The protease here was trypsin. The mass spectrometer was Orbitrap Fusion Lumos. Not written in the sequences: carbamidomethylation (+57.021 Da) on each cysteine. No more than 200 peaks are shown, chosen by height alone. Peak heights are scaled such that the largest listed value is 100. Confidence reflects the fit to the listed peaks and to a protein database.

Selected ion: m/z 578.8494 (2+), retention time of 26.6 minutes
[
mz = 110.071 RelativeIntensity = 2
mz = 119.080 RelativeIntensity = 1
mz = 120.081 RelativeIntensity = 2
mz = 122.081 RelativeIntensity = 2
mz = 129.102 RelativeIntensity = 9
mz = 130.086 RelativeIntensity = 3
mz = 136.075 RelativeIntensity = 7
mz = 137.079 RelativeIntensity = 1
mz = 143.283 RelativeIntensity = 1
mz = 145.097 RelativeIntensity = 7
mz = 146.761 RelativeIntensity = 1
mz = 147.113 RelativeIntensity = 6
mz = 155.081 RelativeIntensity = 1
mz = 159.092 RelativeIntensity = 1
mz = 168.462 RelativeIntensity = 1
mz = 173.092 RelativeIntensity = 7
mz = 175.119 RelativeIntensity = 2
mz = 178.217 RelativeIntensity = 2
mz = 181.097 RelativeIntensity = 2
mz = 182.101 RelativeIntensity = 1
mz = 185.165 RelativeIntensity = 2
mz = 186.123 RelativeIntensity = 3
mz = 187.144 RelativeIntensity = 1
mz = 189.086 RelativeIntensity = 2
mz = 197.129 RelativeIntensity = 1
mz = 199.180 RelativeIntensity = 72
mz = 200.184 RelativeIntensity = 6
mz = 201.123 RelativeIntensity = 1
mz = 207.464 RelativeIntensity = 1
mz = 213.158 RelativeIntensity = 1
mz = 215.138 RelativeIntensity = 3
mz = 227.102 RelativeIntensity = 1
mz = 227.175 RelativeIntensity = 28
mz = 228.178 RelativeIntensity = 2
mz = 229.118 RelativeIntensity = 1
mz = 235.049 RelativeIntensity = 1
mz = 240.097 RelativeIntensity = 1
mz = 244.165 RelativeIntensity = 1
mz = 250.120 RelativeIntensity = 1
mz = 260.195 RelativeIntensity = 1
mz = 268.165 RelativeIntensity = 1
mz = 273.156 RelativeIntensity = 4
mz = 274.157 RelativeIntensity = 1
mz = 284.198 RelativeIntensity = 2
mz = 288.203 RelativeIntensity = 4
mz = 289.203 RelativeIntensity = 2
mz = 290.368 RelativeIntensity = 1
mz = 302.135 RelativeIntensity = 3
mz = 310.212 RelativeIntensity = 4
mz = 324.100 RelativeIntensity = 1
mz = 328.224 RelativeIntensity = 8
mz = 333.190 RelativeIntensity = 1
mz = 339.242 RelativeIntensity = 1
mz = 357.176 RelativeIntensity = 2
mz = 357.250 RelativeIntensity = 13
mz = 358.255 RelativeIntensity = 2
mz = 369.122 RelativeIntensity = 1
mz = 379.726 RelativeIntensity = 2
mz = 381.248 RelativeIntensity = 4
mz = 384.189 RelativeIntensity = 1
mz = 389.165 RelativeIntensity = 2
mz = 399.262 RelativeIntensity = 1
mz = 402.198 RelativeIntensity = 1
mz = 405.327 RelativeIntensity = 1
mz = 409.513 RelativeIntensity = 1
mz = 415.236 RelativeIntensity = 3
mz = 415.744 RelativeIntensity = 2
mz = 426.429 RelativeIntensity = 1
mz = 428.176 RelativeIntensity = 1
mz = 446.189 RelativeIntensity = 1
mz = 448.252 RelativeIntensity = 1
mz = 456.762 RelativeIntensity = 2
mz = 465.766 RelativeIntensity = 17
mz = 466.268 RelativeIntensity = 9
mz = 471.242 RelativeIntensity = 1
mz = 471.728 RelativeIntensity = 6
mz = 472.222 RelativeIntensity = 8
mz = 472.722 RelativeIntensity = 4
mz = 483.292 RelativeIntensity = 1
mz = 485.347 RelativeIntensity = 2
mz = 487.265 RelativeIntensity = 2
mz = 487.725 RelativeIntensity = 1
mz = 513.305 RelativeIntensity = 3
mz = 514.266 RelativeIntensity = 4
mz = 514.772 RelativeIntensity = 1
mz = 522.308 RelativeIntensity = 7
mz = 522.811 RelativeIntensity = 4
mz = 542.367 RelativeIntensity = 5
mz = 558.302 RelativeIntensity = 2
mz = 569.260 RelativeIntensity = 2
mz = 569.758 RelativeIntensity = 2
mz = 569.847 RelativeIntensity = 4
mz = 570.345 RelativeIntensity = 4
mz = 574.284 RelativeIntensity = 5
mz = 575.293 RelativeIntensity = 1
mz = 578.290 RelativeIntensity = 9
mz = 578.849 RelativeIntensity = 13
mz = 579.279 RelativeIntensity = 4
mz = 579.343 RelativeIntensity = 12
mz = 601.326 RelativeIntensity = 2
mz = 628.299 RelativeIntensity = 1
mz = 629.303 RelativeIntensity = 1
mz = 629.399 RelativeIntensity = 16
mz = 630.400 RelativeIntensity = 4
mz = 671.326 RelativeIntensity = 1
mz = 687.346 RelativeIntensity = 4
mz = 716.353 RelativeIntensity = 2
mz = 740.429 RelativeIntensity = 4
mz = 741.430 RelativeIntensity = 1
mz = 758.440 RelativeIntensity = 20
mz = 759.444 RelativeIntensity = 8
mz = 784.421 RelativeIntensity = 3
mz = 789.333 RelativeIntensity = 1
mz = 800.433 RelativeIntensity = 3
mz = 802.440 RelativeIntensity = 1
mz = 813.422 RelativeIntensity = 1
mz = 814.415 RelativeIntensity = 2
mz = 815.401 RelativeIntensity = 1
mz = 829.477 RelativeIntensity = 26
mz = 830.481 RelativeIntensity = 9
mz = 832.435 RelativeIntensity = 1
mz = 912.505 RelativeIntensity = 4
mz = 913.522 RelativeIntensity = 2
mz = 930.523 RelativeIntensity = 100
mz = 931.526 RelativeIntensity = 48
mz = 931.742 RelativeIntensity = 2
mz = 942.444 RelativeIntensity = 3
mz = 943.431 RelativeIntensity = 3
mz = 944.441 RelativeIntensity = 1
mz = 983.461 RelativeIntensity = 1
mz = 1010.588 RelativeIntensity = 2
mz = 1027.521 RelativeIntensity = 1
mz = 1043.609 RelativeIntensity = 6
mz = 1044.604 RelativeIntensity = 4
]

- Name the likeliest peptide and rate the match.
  {"IITAESGKPLK": "99%"}

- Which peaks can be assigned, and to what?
  y9 = 930.523 | a2 = 199.180 | y9 isotope = 931.526 | b2 = 227.175 | y8 = 829.477 | y7 = 758.440 | y9++ = 465.766 | y6 = 629.399 | y3 = 357.250 | precursor++ = 578.849 | y9++ isotope = 466.268 | y8 isotope = 830.481 | y1-H2O = 129.102 | y7 isotope = 759.444 | b3 = 328.224 | y10++ = 522.308 | TA internal = 173.092 | TA-CO internal = 145.097 | y1 = 147.113 | y10 = 1043.609 | a2 isotope = 200.184 | y5 = 542.367 | SGK internal = 273.156 | y7-H2O = 740.429 | precursor-H2O++ = 569.847 | precursor-H2O++ isotope = 570.345 | y10++ isotope = 522.811 | b4-H2O = 381.248 | b3-H2O = 310.212 | y6 isotope = 630.400 | y10 isotope = 1044.604 | TAE internal = 302.135 | IT internal = 215.138 | y1-NH3 = 130.086 | GK internal = 186.123 | y10-H2O++ = 513.305 | TAES internal = 389.165 | y9-H2O++ = 456.762 | y3 isotope = 358.255 | b2 isotope = 228.178 | y4 = 485.347 | b10 = 1010.588 | y7++ = 379.726 | y2 = 260.195 | IT-CO internal = 187.144 | IT-H2O internal = 197.129 | ESGK internal = 402.198 | y7-H2O isotope = 741.430 | SGK internal isotope = 274.157 | b4 = 399.262 | TA-H2O internal = 155.081

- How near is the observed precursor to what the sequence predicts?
  The mass error is -1.8 ppm, as the calculated m/z is 578.8504.